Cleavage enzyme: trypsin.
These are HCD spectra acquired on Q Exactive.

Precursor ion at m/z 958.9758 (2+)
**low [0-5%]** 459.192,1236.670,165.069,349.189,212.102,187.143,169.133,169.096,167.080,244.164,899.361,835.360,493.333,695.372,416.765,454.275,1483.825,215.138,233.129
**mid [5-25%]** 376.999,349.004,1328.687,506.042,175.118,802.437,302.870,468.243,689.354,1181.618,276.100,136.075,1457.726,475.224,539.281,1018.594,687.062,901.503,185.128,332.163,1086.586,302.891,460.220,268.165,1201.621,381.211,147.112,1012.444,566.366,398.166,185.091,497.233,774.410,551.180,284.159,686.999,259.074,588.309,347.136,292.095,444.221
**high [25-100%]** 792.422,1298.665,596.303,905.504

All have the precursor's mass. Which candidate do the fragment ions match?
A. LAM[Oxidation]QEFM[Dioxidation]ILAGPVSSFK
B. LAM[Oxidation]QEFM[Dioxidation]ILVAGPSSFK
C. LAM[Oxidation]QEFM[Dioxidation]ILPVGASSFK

C

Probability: 0.90
Ions assigned: 792.422: y8, 596.303: y6, 905.504: y9, 1328.687: y12, 468.243: y4, 1181.618: y11, 276.100: int M[Oxidation]Q, 1457.726: y13, 539.281: y5, 1018.594: y10, 185.128: b2, 332.163: b3, 460.220: b4, 268.165: b3-CH4SO, 381.211: y3, 147.112: y1, 1012.444: b8, 774.410: y8-H2O, 347.136: int AM[Oxidation]Q, 899.361: b7, 835.360: b7-CH4SO, 695.372: y7